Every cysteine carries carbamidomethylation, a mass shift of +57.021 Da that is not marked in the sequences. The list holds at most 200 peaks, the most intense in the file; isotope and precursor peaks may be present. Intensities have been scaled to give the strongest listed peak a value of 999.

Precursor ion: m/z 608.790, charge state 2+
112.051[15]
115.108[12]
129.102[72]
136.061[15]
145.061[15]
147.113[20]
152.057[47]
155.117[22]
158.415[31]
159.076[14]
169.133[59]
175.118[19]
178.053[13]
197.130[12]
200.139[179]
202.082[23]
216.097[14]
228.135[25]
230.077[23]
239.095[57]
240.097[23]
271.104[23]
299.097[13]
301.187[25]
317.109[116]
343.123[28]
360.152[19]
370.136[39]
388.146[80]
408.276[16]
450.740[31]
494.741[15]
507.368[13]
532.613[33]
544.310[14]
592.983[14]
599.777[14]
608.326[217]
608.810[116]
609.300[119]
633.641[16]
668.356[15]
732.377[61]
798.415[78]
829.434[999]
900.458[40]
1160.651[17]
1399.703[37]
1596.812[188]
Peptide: SGGDAPGMNAAIR (confidence 0.99)
Modified residues: none; Monoisotopic mass: 1215.5666 Da; Share of listed intensity explained: 47%; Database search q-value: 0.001; Source protein: ATP-dependent 6-phosphofructokinase isozyme 1 (pfkA, P0A797); Residues: 10-22; Species: Escherichia coli; Residues whose order the peaks leave open: S1-G2, G7-I12
Annotation: 145.061 b2, 175.118 y1, 202.082 b3, 230.077 int(GGD), 299.097 b4-H2O, 317.109 b4, 360.152 a5, 370.136 b5-H2O, 388.146 b5, 450.740 y9++, 599.777 precursor-H2O++, 732.377 y7, 829.434 y8

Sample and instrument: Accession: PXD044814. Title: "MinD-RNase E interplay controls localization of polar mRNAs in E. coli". Sample from Escherichia coli. Conditions of this sample: strain: chi1488 (minicell-producing); material: minicells (cell poles); extract: anti-GFP pull-down of MS2-GFP-bound RNA, on-bead tryptic digest. Peptides were generated by digestion with trypsin. Tandem mass spectra were obtained on Q Exactive Plus. These are deconvoluted peaks, so an ion of higher charge, the precursor included, can appear at its 1+ m/z.